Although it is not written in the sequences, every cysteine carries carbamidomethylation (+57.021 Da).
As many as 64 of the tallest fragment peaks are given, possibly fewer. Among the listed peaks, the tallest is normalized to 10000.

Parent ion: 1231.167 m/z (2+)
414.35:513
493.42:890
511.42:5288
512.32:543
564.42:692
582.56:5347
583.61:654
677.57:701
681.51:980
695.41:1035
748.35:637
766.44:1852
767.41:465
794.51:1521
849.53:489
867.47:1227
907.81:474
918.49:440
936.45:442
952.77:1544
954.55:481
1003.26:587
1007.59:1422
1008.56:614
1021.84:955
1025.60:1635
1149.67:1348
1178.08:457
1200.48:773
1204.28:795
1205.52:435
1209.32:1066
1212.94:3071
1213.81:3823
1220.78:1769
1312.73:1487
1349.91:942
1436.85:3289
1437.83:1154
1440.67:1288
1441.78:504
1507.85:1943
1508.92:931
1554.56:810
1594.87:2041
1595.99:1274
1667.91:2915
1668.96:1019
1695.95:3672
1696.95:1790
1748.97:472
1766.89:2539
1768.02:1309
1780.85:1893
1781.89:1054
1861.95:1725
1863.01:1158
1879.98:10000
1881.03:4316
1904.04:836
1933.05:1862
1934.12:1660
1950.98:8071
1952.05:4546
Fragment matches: y4 414.35, y5 +P 511.42, y6 +A 582.56, y7 +V 681.51, y8 +L 794.51, y9 +I 907.81, y10 +N 1021.84, y11 +Q 1149.67, y12 +A 1220.78, y13 +E 1349.91, y14 +S 1436.85, y15 +A 1507.85, y16 +S 1594.87, y17 +T 1695.95, y18 +A 1766.89, y19 +H 1904.04, y19++ 952.77, y20++ +T 1003.26, b6 695.41, b7 +A 766.44, b8 +T 867.47, b9 +S 954.55, b10 +A 1025.60, b13 +SEA 1312.73, b14 +Q 1440.67, b16 +NI 1667.91, b17 +L 1780.85, b18 +V 1879.98, b19 +A 1950.98, y5-H2O 493.42, y6-H2O 564.42, y18-H2O 1748.97, b6-H2O 677.57, b7-H2O 748.35, b8-H2O 849.53, b9-H2O 936.45, b10-H2O 1007.59, b18-H2O 1861.95, b19-H2O 1933.05, y5 isotope 512.32, y6 isotope 583.61, b7 isotope 767.41, y14 isotope 1437.83, b14 isotope 1441.78, y15 isotope 1508.92, y16 isotope 1595.99, b16 isotope 1668.96, y17 isotope 1696.95, y18 isotope 1768.02, b17 isotope 1781.89, b18 isotope 1881.03, b19-H2O isotope 1934.12, b19 isotope 1952.05
Matches:
1. LTELTHATSASEAQNILVAPGPIK - near certain, 99%
Theoretical neutral mass: 2460.3224 Da
Matched intensity: 88%
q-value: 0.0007
From protein: Protein GVP36 (GVP36, P40531)
Species: Saccharomyces cerevisiae
Measured neutral mass: 2460.319 Da
Residues whose order the peaks leave open: L1-L4, G21-K24

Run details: Sample: Saccharomyces cerevisiae. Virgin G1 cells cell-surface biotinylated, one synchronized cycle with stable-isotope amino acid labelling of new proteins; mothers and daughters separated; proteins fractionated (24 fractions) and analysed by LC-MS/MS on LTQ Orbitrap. Experimental condition: run type: fraction series; material: daughter cells; time: one synchronized cell cycle from virgin G1 cells; fraction: 9. Protease: trypsin. Measured on LTQ Orbitrap. The fragment scans are low resolution (about ±0.5 m/z).